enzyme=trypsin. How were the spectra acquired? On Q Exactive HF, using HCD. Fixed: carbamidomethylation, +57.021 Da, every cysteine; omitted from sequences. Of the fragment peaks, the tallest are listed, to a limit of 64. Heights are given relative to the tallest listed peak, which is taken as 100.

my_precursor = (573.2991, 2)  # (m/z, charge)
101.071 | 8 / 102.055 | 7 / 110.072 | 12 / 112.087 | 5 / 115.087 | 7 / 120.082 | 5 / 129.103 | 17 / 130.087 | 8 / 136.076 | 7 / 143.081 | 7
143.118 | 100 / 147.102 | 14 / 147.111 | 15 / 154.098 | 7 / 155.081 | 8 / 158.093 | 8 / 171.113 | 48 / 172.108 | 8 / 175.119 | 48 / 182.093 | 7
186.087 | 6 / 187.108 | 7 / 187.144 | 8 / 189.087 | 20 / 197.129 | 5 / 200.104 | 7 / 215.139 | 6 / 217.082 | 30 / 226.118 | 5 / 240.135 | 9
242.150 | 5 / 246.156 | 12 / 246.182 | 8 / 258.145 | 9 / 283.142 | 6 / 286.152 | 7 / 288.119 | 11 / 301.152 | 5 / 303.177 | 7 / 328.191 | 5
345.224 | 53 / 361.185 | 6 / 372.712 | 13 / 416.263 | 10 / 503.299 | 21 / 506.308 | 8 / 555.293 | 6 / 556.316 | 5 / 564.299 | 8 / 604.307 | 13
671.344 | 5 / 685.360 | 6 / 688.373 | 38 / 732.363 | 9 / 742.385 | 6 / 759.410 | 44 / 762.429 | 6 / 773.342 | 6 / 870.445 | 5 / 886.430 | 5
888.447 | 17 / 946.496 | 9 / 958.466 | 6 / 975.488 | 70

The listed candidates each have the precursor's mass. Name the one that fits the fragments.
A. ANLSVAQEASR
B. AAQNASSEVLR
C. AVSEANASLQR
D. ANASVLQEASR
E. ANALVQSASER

Choice C, AVSEANASLQR.

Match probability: 99%
Fragment annotation: 143.118 [a2], 975.488 [y9], 175.119 [y1], 171.113 [b2], 759.410 [y7], 688.373 [y6], 217.082 [int(SE)], 503.299 [y4], 189.087 [int(SE-CO)], 888.447 [y8], 288.119 [int(SEA)], 416.263 [y3], 240.135 [b3-H2O], 258.145 [b3], 101.071 [immonium Q], 564.299 [p-H2O++], 158.093 [y1-NH3], 286.152 [y2-NH3], 102.055 [immonium E], 187.108 [int(VS)], 303.177 [y2], 742.385 [y7-NH3], 958.466 [y9-NH3], 186.087 [int(AN)], 242.150 [int(LQ)], 671.344 [y6-NH3], 112.087 [immonium R-NH3], 556.316 [y5-H2O], 870.445 [y8-H2O]
Another precursor seems to contribute: QATLQTAAGER/2 at m/z 573.30, with 200.104 [b2], 301.152 [b3], 361.185 [y3], 604.307 [y6], 732.363 [y7], 946.496 [y9]